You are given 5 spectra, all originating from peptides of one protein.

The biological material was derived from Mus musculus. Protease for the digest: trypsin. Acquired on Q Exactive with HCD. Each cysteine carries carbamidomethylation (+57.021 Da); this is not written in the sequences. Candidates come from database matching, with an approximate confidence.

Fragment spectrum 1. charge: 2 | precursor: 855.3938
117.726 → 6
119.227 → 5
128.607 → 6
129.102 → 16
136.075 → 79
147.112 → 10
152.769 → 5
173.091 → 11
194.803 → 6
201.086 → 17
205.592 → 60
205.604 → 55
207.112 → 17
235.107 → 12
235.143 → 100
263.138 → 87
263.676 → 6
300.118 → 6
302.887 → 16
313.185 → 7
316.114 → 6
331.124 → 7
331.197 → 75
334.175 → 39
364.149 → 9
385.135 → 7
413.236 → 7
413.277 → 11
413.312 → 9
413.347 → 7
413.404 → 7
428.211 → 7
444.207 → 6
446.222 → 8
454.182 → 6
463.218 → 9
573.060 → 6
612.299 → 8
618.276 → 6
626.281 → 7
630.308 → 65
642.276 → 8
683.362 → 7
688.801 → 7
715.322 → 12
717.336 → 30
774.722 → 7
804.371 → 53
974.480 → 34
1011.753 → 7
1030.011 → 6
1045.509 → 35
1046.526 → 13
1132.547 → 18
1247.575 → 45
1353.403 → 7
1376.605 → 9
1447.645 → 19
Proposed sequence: VYAEN[Deamidated]SAGLSSPSDPSK (secure, 99%)
Marked peaks: [(235.143, "a2"), (263.138, "b2"), (136.075, "immonium Y"), (331.197, "y3"), (630.308, "y6"), (804.371, "y8"), (1247.575, "y13"), (334.175, "b3"), (1045.509, "y11"), (974.480, "y10"), (717.336, "y7"), (1447.645, "y15"), (1132.547, "y12"), (201.086, "internal AE"), (207.112, "internal YA-CO"), (129.102, "y1-H2O"), (235.107, "internal YA"), (715.322, "y15-H2O^2+"), (173.091, "internal AE-CO"), (147.112, "y1"), (463.218, "b4"), (364.149, "internal YAE"), (1376.605, "y14"), (446.222, "y4"), (612.299, "y6-H2O"), (331.124, "internal N[Deamidated]SAG"), (313.185, "y3-H2O"), (688.801, "y14^2+"), (428.211, "y4-H2O"), (300.118, "internal PSD"), (316.114, "internal AEN[Deamidated]")]

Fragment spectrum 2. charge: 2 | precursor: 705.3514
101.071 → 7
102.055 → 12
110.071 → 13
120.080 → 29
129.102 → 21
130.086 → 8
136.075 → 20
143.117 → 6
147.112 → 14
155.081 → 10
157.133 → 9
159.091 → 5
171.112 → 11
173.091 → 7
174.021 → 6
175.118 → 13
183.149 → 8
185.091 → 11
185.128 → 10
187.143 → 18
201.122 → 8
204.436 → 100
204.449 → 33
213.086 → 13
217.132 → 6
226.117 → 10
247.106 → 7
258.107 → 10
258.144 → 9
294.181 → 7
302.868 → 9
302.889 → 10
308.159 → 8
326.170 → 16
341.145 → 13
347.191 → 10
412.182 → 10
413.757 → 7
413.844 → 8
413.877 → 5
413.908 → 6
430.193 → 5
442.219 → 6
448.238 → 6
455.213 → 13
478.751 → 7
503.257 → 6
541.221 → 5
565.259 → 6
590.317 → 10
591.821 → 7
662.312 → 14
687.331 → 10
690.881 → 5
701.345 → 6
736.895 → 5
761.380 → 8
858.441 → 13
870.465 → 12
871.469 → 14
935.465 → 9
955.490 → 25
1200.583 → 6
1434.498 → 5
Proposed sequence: DPIEPPGPPTN[Deamidated]FK (probable, 90%)
Marked peaks: [(120.080, "immonium F"), (955.490, "y9"), (129.102, "y1-H2O"), (326.170, "b3"), (147.112, "y1"), (213.086, "b2"), (455.213, "b4"), (858.441, "y8"), (102.055, "immonium E"), (185.091, "a2"), (687.331, "y6-NH3"), (761.380, "y7"), (308.159, "b3-H2O"), (130.086, "y1-NH3"), (294.181, "y2"), (565.259, "internal PGPPTN[Deamidated]")]

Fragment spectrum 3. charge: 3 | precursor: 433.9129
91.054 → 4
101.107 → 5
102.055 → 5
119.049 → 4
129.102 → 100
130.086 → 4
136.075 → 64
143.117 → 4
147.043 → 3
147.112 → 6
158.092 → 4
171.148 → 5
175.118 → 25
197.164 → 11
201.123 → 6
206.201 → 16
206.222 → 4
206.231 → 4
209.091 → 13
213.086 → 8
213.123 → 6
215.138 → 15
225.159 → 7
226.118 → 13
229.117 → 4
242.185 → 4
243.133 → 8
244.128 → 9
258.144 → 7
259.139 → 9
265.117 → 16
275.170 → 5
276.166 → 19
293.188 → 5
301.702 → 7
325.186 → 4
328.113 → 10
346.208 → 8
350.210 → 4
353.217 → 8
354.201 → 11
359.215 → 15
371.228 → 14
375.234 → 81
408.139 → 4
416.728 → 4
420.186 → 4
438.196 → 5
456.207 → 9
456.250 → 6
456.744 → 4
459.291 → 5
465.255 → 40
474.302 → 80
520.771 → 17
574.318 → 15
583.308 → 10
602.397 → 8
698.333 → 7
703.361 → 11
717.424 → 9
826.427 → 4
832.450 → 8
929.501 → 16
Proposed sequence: KLEPN[Deamidated]DKVVTR (secure, 99%)
Marked peaks: [(375.234, "y3"), (474.302, "y4"), (465.255, "y8^2+"), (175.118, "y1"), (276.166, "y2"), (520.771, "y9-H2O^2+"), (929.501, "y8"), (359.215, "y6^2+"), (215.138, "internal LE-CO"), (371.228, "b3"), (354.201, "b3-NH3"), (328.113, "internal PN[Deamidated]D"), (583.308, "b5"), (717.424, "y6"), (259.139, "y2-NH3"), (456.207, "internal PN[Deamidated]DK"), (244.128, "internal DK"), (243.133, "internal LE"), (213.086, "internal PN[Deamidated]"), (353.217, "b3-H2O"), (832.450, "y7"), (602.397, "y5"), (225.159, "b2-NH3"), (301.702, "y5^2+"), (698.333, "b6"), (201.123, "internal VT"), (456.250, "y8-H2O^2+"), (102.055, "immonium E"), (293.188, "y5-NH3^2+"), (101.107, "a1"), (350.210, "y6-H2O^2+"), (416.728, "y7^2+"), (456.744, "y8-NH3^2+"), (242.185, "b2"), (158.092, "y1-NH3"), (826.427, "b7")]

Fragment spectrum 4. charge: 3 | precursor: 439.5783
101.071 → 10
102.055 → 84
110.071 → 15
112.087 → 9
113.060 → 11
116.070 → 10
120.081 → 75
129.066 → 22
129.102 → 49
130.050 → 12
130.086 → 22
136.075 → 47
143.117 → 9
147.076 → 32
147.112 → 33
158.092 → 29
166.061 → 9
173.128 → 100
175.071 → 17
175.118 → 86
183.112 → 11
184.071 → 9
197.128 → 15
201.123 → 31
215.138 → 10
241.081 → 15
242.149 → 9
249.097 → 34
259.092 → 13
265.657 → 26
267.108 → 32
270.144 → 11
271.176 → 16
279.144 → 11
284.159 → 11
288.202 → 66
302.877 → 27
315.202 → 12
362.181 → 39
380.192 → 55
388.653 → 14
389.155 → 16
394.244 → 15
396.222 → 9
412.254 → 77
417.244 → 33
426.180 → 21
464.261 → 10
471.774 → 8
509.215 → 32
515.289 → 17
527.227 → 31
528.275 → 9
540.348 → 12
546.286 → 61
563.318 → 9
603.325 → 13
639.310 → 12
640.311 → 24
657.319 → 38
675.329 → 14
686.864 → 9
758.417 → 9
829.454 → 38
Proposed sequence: SSISLAW[Dioxidation]KPPAK (probable, 90%)
Marked peaks: [(412.254, "y4"), (129.102, "y1-H2O"), (829.454, "y7"), (147.112, "y1"), (147.076, "a2"), (201.123, "y2-NH3"), (130.086, "y1-NH3"), (515.289, "y9^2+"), (175.071, "b2"), (394.244, "y4-H2O"), (315.202, "y3"), (540.348, "y5"), (270.144, "b3-H2O"), (563.318, "y10-NH3^2+"), (758.417, "y6"), (471.774, "y8^2+")]

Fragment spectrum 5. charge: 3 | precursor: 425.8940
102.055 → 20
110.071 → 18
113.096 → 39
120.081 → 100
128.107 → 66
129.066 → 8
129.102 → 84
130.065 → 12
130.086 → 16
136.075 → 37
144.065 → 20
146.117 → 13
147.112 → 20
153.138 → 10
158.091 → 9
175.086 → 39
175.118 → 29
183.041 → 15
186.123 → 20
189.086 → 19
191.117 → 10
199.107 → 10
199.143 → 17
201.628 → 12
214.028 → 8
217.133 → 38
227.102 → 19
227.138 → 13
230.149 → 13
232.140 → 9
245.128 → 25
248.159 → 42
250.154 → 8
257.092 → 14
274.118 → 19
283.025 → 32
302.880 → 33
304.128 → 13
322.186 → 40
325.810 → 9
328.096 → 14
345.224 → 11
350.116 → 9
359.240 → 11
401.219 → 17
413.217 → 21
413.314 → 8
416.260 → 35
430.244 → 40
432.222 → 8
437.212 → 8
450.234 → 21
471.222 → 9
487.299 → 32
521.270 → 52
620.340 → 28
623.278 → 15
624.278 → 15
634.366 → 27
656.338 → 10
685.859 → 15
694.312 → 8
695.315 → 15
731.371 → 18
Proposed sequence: GKPFPEVAW[Oxidation]TK (probable, 90%)
Marked peaks: [(120.081, "immonium F"), (129.102, "y1-H2O"), (521.270, "y4"), (248.159, "y2"), (430.244, "b4"), (620.340, "y5"), (413.217, "b4-NH3"), (450.234, "y3"), (102.055, "immonium E"), (147.112, "y1"), (186.123, "b2"), (731.371, "y6-H2O"), (130.086, "y1-NH3"), (230.149, "y2-H2O"), (656.338, "b6"), (471.222, "internal PFPE"), (432.222, "y3-H2O")]

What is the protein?
Titin (Ttn, A2ASS6).